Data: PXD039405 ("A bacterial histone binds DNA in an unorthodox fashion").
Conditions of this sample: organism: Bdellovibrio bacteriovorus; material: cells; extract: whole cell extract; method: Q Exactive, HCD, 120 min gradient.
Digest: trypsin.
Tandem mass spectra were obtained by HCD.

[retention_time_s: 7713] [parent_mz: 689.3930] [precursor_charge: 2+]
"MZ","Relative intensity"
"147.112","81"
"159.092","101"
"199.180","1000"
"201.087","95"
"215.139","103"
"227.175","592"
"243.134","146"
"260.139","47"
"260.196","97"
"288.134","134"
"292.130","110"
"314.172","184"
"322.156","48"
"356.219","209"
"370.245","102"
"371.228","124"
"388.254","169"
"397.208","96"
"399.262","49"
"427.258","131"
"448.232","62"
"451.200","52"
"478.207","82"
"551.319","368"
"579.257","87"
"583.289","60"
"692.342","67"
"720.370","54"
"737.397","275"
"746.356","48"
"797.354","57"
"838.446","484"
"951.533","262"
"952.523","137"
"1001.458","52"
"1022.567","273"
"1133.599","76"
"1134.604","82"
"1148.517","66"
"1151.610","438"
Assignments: y1 at 147.112, W immonium at 159.092, a2 at 199.180, int. EA at 201.087, int. LT at 215.139, b2 at 227.175, int. LE at 243.134, int. TW-CO at 260.139, y2 at 260.196, int. TW at 288.134, int. YQ at 292.130, int. LEA at 314.172, b3 at 356.219, y3-H2O at 370.245, y3-NH3 at 371.228, y3 at 388.254, a4 at 399.262, b4 at 427.258, int. TWY at 451.200, int. WYQ at 478.207, y4 at 551.319, int. TWYQ at 579.257, y5-NH3 at 720.370, y5 at 737.397, y6 at 838.446, y7 at 951.533, y8 at 1022.567, y9-H2O at 1133.599, y9-H2O isotope at 1134.604, y9 at 1151.610
Rank 1: LLEALTWYQLK [0.99]
Modified residues: none | Monoisotopic mass: 1376.7704 Da | Mass error: +0.8 ppm | Intensity explained: 90% | Cleavages seen: 9 of 10 | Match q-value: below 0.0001 | Observed mass: 1376.771 Da | Stretches of unproven order: none